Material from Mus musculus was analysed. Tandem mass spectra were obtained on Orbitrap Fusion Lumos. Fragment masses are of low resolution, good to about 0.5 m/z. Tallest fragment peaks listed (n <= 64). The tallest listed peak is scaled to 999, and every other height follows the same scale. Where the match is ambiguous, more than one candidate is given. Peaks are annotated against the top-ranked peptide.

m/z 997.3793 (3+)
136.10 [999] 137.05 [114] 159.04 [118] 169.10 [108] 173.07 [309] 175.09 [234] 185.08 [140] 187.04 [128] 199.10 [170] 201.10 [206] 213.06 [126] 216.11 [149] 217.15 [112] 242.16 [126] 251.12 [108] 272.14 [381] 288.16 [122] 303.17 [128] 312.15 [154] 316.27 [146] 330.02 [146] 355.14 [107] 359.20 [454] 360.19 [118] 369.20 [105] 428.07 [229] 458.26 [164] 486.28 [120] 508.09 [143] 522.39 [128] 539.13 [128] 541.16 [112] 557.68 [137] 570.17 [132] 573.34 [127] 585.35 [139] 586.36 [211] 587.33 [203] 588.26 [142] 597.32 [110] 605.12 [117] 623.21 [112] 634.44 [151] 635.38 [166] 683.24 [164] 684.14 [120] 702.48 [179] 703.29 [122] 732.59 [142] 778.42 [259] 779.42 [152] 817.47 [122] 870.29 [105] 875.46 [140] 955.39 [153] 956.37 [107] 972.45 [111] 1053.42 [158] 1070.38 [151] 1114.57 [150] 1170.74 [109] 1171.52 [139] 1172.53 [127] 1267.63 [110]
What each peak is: no ion series assigned
Best match: not identified